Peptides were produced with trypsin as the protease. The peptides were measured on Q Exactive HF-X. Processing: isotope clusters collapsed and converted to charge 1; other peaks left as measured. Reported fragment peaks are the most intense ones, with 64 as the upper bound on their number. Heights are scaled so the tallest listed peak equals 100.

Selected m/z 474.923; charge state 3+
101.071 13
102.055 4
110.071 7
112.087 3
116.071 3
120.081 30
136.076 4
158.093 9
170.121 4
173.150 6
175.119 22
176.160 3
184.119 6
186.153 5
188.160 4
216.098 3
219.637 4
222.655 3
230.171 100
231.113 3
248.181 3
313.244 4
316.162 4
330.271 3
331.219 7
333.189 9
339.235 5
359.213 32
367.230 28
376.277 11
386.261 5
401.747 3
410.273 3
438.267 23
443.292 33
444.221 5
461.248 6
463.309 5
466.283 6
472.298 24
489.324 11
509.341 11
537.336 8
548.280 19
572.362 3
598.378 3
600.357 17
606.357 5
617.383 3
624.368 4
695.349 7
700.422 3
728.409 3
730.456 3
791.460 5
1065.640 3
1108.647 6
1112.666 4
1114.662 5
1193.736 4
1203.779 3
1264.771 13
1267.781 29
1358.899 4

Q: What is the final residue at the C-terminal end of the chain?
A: Arginine, symbol R.

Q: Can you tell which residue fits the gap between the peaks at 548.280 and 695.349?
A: Gap 147.069: phenylalanine (F), residue mass 147.068.

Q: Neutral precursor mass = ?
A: Applying (m/z − 1.00728) × 3 yields 1421.747 Da.

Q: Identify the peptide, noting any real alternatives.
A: [TMT6plex]-EIQQFSQGTR
Posterior probability: 0.99

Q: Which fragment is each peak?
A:
101.071: imm Q
102.055: imm E
112.087: imm R-NH3
120.081: imm F
158.093: y1-NH3
175.119: y1
230.171: intact tag
316.162: y3-NH3
331.219: a1
333.189: y3
359.213: b1
444.221: y4-NH3
461.248: y4
472.298: b2
548.280: y5
572.362: a3
600.357: b3
695.349: y6
700.422: a4
728.409: b4